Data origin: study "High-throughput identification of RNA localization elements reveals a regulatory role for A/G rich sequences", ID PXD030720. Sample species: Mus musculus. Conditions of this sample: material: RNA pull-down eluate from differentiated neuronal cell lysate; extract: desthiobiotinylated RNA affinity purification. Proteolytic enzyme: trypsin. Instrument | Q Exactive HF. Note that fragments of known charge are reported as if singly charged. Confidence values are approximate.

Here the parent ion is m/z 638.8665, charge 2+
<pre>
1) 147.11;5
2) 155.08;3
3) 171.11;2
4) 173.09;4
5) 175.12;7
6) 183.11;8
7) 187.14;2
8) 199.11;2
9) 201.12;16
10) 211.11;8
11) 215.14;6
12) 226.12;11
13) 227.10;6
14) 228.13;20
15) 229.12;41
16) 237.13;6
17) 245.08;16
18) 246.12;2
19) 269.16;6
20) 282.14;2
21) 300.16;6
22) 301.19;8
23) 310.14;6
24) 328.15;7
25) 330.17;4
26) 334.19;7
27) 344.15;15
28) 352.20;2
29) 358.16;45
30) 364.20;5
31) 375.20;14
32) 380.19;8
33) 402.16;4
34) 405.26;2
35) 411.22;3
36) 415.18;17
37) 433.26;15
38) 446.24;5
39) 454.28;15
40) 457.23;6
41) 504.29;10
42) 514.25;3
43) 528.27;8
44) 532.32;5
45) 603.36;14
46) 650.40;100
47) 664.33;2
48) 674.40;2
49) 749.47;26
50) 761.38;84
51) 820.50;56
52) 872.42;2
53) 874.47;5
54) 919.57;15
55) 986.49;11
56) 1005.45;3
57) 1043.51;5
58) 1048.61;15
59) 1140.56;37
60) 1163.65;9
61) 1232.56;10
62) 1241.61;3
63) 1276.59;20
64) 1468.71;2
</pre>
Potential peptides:
- IDEVAVPVHVAK [0.99]
Mods: none
Chemical formula: C58H97N15O17
Theoretical neutral mass: 1275.7187 Da
Matched intensity: 57%
Backbone bonds with an ion: 8 of 11
Assignments: 147.11 (y1 +K) | 454.28 (y4 +HVA) | 650.40 (y6 +PV) | 749.47 (y7 +V) | 820.50 (y8 +A) | 919.57 (y9 +V) | 1048.61 (y10 +E) | 1163.65 (y11 +D) | 229.12 (b2 +ID) | 358.16 (b3 +E) | 457.23 (b4 +V) | 528.27 (b5 +A) | 211.11 (b2-H2O) | 201.12 (a2) | 330.17 (a3) | 171.11 (VA internal) | 237.13 (VH internal) | 245.08 (DE internal) | 282.14 (EVA-H2O internal) | 300.16 (EVA internal) | 334.19 (PVH internal) | 344.15 (DEV internal) | 415.18 (DEVA internal) | 433.26 (VPVH internal) | 504.29 (PVHVA internal)